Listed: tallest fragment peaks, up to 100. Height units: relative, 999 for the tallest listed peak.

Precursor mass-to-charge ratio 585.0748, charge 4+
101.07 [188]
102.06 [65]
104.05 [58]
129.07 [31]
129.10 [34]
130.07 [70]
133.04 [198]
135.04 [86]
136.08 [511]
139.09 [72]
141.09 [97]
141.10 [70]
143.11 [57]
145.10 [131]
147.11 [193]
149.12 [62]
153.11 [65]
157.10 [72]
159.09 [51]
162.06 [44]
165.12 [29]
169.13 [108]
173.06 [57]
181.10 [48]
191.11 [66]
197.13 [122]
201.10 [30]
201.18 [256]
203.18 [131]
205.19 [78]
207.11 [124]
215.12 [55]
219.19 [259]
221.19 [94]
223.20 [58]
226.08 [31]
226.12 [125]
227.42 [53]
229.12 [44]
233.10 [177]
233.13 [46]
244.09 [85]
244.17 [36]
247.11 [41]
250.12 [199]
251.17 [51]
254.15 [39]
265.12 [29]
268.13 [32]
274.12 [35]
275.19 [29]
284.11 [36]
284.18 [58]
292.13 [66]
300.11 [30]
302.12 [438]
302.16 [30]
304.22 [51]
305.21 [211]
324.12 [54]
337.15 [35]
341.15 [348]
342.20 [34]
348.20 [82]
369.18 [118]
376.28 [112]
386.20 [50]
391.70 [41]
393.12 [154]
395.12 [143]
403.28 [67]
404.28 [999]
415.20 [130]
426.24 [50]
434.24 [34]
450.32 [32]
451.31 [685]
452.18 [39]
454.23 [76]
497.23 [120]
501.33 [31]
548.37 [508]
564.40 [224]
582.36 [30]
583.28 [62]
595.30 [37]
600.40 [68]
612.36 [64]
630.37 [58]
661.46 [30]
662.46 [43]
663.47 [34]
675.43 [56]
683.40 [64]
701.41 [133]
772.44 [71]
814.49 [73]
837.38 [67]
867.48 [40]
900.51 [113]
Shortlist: {"(itraq8)-VPVGDQPQDIEYQIK(itraq8)": "99%"}
PTMs: an iTRAQ 8-plex tag on the N-terminus and an iTRAQ 8-plex tag on K15; Molecular formula: C91[13C]14H169N25[15N]2O32; Calculated mass: 2336.2837 Da; Intensity explained: 36%; Cleavages seen: 7 of 14; Protein match: Dynamin-2 (DNM2, A0A452G5J8); Precursor neutral mass: 2336.270 Da
Peak annotations: 101.07: imm Q | 102.06: imm E | 136.08: imm Y | 305.21: whole tag | 341.15: internal-DQP | 376.28: a1 | 404.28: b1 | 451.31: y1 | 454.23: internal-PQDI | 497.23: internal-PVGDQ | 501.33: b2 | 564.40: y2 | 600.40: b3 | 675.43: y3-NH3 | 772.44: b5 | 900.51: b6

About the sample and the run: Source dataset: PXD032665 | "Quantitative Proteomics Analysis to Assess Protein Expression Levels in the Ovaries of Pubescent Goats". The sample was sourced from Capra hircus. The sample: strain: Anhui white goat; material: ovary; itraq mix: prepubertal and pubertal ovaries. For digestion, trypsin was used. Which instrument? Q Exactive HF.